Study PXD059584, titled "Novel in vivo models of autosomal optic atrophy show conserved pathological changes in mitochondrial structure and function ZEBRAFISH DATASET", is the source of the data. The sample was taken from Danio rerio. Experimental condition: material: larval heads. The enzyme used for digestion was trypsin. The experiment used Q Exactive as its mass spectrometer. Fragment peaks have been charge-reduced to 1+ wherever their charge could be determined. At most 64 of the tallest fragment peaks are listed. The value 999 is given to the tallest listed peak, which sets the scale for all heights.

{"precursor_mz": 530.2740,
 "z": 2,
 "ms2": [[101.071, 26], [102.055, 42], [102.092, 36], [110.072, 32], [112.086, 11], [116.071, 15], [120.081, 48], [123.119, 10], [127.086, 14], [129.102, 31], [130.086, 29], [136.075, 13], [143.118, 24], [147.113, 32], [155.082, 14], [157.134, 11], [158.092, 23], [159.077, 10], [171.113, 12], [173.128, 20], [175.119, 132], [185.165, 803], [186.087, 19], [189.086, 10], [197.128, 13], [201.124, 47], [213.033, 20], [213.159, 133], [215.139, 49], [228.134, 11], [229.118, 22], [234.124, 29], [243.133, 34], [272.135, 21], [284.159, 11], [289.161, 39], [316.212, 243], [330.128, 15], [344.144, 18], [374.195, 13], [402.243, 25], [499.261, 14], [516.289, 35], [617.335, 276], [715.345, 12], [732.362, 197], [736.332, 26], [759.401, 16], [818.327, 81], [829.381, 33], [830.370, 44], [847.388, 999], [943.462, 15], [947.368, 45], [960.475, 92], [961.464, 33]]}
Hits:
- VIDDTNLNR (99%)
PTMs: none
Formula: C43H74N14O17
Backbone bonds with an ion: 8 of 8
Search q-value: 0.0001
Order not fixed by the main ion series: none
Peaks accounted for: Imm-R-17 (112.09) | y1-17 (158.09) | y1 (175.12) | a2 (185.17) | int. ID-28 (201.12) | b2 (213.16) | int. NL (228.13) | int. ID (229.12) | y2-17 (272.14) | y2 (289.16) | int. IDD (344.14) | y3 (402.24) | y4-17 (499.26) | y4 (516.29) | y5 (617.34) | y6 (732.36) | y7-18 (829.38) | y7-17 (830.37) | y7 (847.39) | y8 (960.48)